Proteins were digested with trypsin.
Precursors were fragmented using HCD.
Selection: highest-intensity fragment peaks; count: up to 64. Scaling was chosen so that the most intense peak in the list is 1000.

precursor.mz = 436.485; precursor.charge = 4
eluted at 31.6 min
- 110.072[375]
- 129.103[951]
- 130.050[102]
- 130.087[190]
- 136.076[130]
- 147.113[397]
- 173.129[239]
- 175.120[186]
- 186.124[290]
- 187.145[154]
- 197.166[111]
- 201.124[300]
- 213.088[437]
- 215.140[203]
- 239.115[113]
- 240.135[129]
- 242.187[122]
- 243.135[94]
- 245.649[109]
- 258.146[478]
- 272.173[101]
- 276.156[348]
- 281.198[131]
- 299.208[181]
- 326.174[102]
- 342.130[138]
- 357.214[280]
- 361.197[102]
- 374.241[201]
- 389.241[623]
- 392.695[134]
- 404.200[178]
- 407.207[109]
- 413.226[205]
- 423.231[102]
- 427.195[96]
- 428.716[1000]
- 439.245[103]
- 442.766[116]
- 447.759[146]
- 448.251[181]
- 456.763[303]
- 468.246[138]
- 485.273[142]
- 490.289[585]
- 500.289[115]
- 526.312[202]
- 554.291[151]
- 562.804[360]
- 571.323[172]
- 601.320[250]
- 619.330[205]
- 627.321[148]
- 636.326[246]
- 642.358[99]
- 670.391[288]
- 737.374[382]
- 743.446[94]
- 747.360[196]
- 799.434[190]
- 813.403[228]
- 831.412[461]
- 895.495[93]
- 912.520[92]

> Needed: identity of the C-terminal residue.
Lysine, symbol K.

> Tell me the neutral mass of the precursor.
A neutral mass of 1741.911 Da follows from (m/z − 1.00728) × 4.

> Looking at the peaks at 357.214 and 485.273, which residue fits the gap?
Spacing 128.059 -> glutamine (Q), residue mass 128.059.

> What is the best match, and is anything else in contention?
KIDQEGKIPDETLEK
P(correct): 99%
Lower-ranked matches: none in contention

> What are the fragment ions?
- y1-H2O, 129.103
- y1-NH3, 130.087
- y1, 147.113
- internal-GK, 186.124
- internal-TL-CO, 187.145
- internal-PD, 213.088
- internal-TL, 215.140
- b2, 242.187
- internal-LE, 243.135
- y4²⁺, 245.649
- y2-H2O, 258.146
- y2, 276.156
- internal-GKI, 299.208
- internal-IPD, 326.174
- internal-PDE, 342.130
- b3, 357.214
- y3, 389.241
- y7-H2O²⁺, 407.207
- b8-H2O²⁺, 447.759
- b8-NH3²⁺, 448.251
- b8²⁺, 456.763
- b4-NH3, 468.246
- b4, 485.273
- y4, 490.289
- b10-NH3²⁺, 554.291
- b10²⁺, 562.804
- y5-H2O, 601.320
- y5, 619.330
- b11²⁺, 627.321
- b7, 799.434
- y7-H2O, 813.403
- y7, 831.412
- b8-NH3, 895.495
- b8, 912.520

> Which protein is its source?
Complex I assembly factor ACAD9, mitochondrial (ACAD9, Q9H845), residues 86 to 100.